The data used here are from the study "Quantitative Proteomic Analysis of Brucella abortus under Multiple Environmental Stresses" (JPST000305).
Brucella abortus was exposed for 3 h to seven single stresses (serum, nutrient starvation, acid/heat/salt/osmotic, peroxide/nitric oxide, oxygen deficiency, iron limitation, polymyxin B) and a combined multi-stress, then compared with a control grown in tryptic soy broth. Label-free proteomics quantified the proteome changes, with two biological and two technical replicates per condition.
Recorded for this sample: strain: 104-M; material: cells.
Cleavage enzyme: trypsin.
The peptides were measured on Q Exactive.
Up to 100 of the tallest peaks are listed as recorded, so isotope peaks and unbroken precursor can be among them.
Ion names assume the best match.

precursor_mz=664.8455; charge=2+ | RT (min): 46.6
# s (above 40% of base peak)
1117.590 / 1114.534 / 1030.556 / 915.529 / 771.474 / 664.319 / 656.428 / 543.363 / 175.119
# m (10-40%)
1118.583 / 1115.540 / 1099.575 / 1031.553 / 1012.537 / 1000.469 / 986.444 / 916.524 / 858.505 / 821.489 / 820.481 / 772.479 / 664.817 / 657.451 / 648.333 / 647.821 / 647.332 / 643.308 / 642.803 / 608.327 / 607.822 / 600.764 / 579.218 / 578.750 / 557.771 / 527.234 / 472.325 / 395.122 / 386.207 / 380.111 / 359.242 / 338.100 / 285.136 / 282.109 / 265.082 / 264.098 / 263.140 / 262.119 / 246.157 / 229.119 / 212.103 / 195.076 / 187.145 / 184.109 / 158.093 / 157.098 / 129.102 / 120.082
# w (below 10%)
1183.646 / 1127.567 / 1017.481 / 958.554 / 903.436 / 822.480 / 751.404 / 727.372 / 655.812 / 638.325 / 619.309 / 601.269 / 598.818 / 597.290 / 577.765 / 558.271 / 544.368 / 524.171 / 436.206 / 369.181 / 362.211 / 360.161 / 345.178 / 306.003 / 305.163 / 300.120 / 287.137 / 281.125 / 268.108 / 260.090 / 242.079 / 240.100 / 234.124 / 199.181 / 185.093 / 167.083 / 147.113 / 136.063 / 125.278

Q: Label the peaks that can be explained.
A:
y1: 175.12
y2: 246.16
y3: 359.24
y4: 472.33
y5: 543.36
y7: 771.47
y8: 858.51
y9: 915.53
y10: 1030.56
y11: 1117.59
y12(2+): 607.82
b2: 212.10
y1-NH3: 158.09
y10-H2O: 1012.54
y11-H2O: 1099.58
y12-H2O(2+): 598.82
b2-NH3: 195.08
b3-H2O: 281.13
b3-NH3: 282.11
a2: 184.11
int. PS-CO: 157.10
int. PS-H2O: 167.08
int. PS: 185.09
int. DL: 229.12
int. SDG-H2O: 242.08
int. SDG: 260.09
int. PSD: 300.12
y5+i: 544.37
y12(2+)+i: 608.33
y7+i: 772.48
y9+i: 916.52
y10+i: 1031.55

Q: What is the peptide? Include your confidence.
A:
  NPSDGSDLALIAR, probability 0.99

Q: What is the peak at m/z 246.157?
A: Peak m/z 246.157 -> y2: the last 2 residues (AR), charge 1+.

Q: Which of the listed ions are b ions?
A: b2.

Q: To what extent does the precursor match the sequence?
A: Calculated m/z: 664.8439; error: +2.4 ppm.

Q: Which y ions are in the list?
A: y1, y2, y3, y4, y5, y7, y8, y9, y10, y11 and y12.